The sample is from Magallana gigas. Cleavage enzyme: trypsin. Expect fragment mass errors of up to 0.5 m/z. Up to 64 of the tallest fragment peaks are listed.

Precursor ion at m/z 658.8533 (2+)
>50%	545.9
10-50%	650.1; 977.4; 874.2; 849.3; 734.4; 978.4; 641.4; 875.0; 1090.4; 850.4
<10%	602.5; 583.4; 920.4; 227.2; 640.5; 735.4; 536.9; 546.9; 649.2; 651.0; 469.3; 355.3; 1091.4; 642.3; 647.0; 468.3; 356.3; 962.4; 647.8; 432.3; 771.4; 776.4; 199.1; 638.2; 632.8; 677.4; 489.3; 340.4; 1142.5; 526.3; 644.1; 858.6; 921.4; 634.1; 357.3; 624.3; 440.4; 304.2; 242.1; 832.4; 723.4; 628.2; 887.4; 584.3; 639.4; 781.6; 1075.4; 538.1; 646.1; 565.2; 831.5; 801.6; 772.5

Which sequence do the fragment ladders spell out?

The precursor at m/z 658.8533 with charge 2+ has a neutral mass of 1315.692 Da.

Reading the y ions from the C-terminus, with water plus a proton (19.018) as the start:
y 432.3: +413.3 = an unread stretch
y 677.4: +245.1 = tentatively M + N, order unknown
y 734.4: +57.0 = G
y 849.3: +114.9 = D
y 920.4: +71.1 = A
y 977.4: +57.0 = G
y 1090.4: +113.0 = L/I
Last y ion to MH+: 226.3 = tentatively E + P, or L/I + L/I, order unknown

From a start of one proton (1.007), the b ions read from the N-terminal end:
b2 227.2: +226.2 = tentatively E + P, or L/I + L/I, order unknown
b3 340.4: +113.2 = L/I
b 468.3: +127.9 = tentatively K/Q, or A + G, order unknown
b 583.4: +115.1 = D
b 771.4: +188.0 = tentatively G + M, or S + T, order unknown
b 1142.5: +371.1 = an unread stretch
End of the b ladder to MH+ - H2O: 156.2 = R

Between the cleavages of b 771.4 and y 677.4, by the precursor mass: 131.1 = M
Between the cleavages of b 771.4 and y 432.3, by the precursor mass: 114.0 = N
Between the cleavages of b 1142.5 and y 432.3, by the precursor mass: 257.1 = tentatively A + W, or C(+57.02) + P, or E + K/Q, or R + T, order unknown

That gives <gap 226.2>LGADGMN<gap 257.1>R; these steps do not settle the rest. Read L as L or I.

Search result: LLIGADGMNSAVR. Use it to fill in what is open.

Gap 226.2 -> LL (226.168)
Gap 257.1 -> SAV (257.138)
Total: 1315.692 Da calculated, 1315.692 Da from the precursor.

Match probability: 99%
Peak assignments: a2 at 199.1 | b2 at 227.2 | b3 at 340.4 | y4 at 432.3 | a5 at 440.4 | b5 at 468.3 | y10++ at 489.3 | y11++ at 545.9 | b6-H2O at 565.2 | b6 at 583.4 | b6 13C at 584.3 | y12++ at 602.5 | parent-H2O++ at 650.1 | y6 at 677.4 | y7 at 734.4 | y7 13C at 735.4 | b8 at 771.4 | b8 13C at 772.5 | y8 at 849.3 | y8 13C at 850.4 | y9 at 920.4 | y9 13C at 921.4 | y10 at 977.4 | y10 13C at 978.4 | y11 at 1090.4 | y11 13C at 1091.4 | b12 at 1142.5